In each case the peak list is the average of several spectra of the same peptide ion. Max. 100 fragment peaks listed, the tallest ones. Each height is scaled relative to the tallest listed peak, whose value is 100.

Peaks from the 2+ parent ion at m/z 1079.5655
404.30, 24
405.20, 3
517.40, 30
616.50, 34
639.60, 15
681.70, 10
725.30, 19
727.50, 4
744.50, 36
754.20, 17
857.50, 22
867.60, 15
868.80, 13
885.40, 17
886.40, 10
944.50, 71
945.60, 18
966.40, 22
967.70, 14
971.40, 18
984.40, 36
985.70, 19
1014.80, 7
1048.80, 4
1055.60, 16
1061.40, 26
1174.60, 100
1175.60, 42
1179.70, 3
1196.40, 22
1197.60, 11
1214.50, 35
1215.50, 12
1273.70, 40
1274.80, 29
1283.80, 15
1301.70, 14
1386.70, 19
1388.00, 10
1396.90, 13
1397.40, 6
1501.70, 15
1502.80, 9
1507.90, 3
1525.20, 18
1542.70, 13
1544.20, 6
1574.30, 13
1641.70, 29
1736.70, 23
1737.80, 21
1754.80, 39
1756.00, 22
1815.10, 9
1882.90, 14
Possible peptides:
1. SQQELADLVTESLQVLQEK (0.99)
PTMs: none
Bonds covered: 12 of 18
Source protein: U3 small nucleolar RNA-associated protein 20 (utp20, O60055)
Ion assignments:
404.30: y3
517.40: y4
616.50: y5
744.50: y6
857.50: y7
944.50: y8
1174.60: y10
1273.70: y11
1386.70: y12
1501.70: y13
1815.10: y16
885.40: b8
984.40: b9
1214.50: b11
1301.70: b12
1542.70: b14
1641.70: b15
1754.80: b16
1882.90: b17
727.50: y6-NH3
1055.60: y9-H2O
754.20: b7-H2O
966.40: b9-H2O
405.20: y3 13C
886.40: b8 13C
945.60: y8 13C
1175.60: y10 13C
1215.50: b11 13C
1274.80: y11 13C
1502.80: y13 13C
1756.00: b16 13C

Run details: The sample originates from Schizosaccharomyces pombe. Peptides were fragmented with CID. Low-resolution MS/MS; allow 0.5 m/z on fragment masses.